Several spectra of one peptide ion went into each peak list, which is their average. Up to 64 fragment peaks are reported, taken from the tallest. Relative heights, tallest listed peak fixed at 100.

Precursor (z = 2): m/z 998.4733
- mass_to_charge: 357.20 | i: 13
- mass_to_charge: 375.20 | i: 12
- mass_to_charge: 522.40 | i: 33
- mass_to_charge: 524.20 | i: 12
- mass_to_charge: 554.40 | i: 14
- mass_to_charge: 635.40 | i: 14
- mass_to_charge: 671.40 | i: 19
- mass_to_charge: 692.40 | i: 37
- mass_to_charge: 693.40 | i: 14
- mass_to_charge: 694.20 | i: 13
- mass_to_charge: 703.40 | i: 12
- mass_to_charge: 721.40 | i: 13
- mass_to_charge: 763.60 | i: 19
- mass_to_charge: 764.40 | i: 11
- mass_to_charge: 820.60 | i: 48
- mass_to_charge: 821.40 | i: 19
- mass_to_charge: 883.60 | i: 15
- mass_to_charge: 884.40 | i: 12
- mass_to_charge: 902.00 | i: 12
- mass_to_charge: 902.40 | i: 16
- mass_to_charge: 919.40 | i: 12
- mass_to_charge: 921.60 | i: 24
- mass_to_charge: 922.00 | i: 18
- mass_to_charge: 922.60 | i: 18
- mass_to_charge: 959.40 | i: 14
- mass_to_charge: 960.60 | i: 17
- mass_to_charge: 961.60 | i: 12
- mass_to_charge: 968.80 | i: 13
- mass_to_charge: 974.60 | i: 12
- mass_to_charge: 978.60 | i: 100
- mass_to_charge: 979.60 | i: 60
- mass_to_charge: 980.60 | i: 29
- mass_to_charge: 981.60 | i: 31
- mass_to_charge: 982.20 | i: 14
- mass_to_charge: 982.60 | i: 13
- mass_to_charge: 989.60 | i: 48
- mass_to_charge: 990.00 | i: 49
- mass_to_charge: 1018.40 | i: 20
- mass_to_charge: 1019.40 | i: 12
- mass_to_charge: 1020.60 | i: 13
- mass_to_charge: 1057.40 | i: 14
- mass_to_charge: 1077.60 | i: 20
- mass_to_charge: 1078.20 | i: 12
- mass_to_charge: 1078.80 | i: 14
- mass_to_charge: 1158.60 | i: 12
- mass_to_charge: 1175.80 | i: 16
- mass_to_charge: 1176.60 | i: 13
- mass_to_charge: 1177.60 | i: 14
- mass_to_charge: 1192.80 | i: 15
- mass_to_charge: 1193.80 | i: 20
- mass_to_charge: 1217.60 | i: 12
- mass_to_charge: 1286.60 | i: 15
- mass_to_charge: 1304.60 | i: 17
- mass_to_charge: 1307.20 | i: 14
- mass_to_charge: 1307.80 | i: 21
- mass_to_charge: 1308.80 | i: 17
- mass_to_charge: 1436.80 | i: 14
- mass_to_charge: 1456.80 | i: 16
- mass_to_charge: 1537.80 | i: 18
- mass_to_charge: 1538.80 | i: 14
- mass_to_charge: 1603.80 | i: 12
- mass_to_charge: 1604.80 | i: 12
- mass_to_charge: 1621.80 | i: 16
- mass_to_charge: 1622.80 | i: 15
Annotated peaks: 375.20 y3, 522.40 y4, 635.40 y5, 692.40 y6, 763.60 y7, 820.60 y8, 921.60 y9, 978.60 y10, 1077.60 y11, 1192.80 y12, 1307.80 y13, 1436.80 y14, 1537.80 y15, 919.40 b8, 1018.40 b9, 1304.60 b13, 1621.80 b16, 357.20 y3-H2O, 960.60 y10-H2O, 671.40 b6-H2O, 1057.40 b10-H2O, 1158.60 b11-H2O, 1286.60 b13-H2O, 1456.80 b15-H2O, 1603.80 b16-H2O, 989.60 prec-H2O²⁺, 693.40 y6 iso1, 764.40 y7 iso1, 821.40 y8 iso1, 961.60 y10-H2O iso1, 979.60 y10 iso1, 1019.40 b9 iso1, 1308.80 y13 iso1, 1538.80 y15 iso1, 1604.80 b16-H2O iso1, 1622.80 b16 iso1
Candidate: TDELTEDDVGTGAGLFEVK [very high]
Modified residues: none | Backbone bonds with an ion: 13 of 18 | Stretches of unproven order: T1-L4, E17-K19

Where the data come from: Organism(s): Danio rerio. Precursor fragmentation: CID. Fragment tolerance: 0.5 m/z.